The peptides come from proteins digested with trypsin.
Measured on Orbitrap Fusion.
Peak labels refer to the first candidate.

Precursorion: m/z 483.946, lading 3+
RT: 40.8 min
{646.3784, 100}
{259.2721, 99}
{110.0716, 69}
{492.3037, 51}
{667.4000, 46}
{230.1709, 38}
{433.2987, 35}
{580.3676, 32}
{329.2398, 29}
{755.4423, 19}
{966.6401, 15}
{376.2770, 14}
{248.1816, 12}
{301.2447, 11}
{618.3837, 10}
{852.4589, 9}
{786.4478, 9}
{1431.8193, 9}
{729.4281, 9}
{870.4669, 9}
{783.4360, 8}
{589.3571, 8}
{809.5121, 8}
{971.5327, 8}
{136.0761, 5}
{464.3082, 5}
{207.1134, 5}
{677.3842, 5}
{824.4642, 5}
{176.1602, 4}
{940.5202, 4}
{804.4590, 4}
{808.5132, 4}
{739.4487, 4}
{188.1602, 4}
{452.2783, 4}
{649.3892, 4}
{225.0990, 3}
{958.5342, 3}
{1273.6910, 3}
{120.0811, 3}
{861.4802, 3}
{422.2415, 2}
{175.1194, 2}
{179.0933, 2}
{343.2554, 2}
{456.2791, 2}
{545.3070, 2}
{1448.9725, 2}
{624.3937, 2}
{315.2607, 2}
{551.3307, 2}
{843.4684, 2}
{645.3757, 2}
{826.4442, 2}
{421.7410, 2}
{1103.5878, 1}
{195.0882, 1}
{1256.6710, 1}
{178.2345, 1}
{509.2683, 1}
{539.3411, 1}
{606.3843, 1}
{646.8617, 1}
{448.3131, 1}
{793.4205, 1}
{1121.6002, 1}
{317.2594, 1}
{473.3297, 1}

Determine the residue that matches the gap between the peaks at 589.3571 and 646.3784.
The residue mass of glycine (G) is 57.0215, which matches the gap of 57.0213.

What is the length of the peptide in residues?
Number of residues: 9.

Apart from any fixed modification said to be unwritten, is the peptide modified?
Yes, it carries a TMT 6/10/11-plex tag on the N-terminus and a TMT 6/10/11-plex tag on K9.

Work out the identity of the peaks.
376.2770,y1 +K(+229.16)
433.2987,y2 +G
580.3676,y3 +F
667.4000,y4 +S
804.4590,y5 +H
861.4802,y6 +G
958.5342,y7 +P
1121.6002,y8 +Y
329.2398,b1 +(+229.16)-V
492.3037,b2 +Y
589.3571,b3 +P
646.3784,b4 +G
783.4360,b5 +H
870.4669,b6 +S
509.2683,b7 2+ +F
649.3892,y4-H2O
786.4478,y5-H2O
843.4684,y6-H2O
422.2415,y6-H2O 2+
940.5202,y7-H2O
1103.5878,y8-H2O
852.4589,b6-H2O
301.2447,a1
464.3082,a2
618.3837,a4
755.4423,a5
195.0882,int. GH
225.0990,int. HS
110.0716,immonium H
120.0811,immonium F
136.0761,immonium Y
230.1709,tag ion

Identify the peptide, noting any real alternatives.
(+229.16)-VYPGHSFGK(+229.16)
Chance of being right: 0.99

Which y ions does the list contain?
y1, y2, y3, y4, y5, y6, y7 and y8.

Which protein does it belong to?
Probable polyketide biosynthesis zinc-dependent hydrolase PksB (pksB, O34769), residues 177 to 185.

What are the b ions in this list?
b1, b2, b3, b4, b5, b6 and b7.